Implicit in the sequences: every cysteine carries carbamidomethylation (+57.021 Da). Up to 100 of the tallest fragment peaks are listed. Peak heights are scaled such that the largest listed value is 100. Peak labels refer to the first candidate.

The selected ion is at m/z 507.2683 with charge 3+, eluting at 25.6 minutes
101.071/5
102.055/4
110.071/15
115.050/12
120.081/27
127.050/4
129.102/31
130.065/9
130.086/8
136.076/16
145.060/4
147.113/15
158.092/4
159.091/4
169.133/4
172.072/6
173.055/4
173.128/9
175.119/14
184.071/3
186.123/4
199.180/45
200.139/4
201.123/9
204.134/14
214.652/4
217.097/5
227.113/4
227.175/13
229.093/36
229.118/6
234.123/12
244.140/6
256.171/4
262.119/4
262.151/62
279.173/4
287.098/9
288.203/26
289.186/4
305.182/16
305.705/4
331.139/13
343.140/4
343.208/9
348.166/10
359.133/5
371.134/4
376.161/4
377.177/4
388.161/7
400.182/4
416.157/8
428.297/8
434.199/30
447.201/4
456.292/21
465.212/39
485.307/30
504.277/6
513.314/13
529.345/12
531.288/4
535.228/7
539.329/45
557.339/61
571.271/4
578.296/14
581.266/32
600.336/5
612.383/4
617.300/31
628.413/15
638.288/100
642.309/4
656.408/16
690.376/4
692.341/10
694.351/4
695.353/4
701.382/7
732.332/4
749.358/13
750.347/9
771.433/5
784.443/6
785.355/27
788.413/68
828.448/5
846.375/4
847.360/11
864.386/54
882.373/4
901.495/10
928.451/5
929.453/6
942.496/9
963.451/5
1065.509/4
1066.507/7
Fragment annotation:
- 557.339: b5
- 864.386: y8
- 539.329: b5-H2O
- 465.212: y4
- 129.102: y1-H2O
- 456.292: b4
- 656.408: b6
- 305.182: y3
- 628.413: a6
- 147.113: y1
- 578.296: y5
- 204.134: y2
- 749.358: y7
- 529.345: a5
- 847.360: y8-NH3
- 692.341: y6
- 942.496: b9
- 287.098: DGN internal
- 343.208: b3
- 428.297: a4
- 130.086: y1-NH3
- 244.140: b2
- 771.433: b7
- 828.448: b8
- 963.451: y9
- 846.375: y8-H2O
- 279.173: b5++
- 186.123: y2-H2O
- 400.182: DGNI internal
- 447.201: y4-H2O
- 732.332: y7-NH3
- 227.113: b2-NH3
Peptide candidates:
- SRVITVDGNICTGK, 99%
Molecular formula: C62H110N20O22S
Calculated mass: 1518.7824 Da
Precursor error: +0.4 ppm
Bonds covered: 12 of 13
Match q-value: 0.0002
From protein: NADH dehydrogenase [ubiquinone] 1 alpha subcomplex subunit 10, mitochondrial (NDUFA10, O95299)
Residues: 57-70
Taxon: Homo sapiens
Residues whose order the peaks leave open: S1-R2
Probable co-eluting peptide: LLSTDPVAAK (2+, m/z 507.80): b2 227.175, y3 289.186, y5 485.307, y6 600.336, y7 701.382, y8 788.413, y9 901.495

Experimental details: Sample organism: Homo sapiens. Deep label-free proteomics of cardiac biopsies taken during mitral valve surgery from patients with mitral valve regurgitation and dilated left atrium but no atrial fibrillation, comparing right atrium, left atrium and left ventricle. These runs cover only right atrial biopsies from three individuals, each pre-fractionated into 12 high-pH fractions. The sample: material: right atrium biopsy; clinical group: mitral valve regurgitation; fraction: 9. The enzyme used for digestion was trypsin. Mass spectrometer Q Exactive, fragmentation HCD.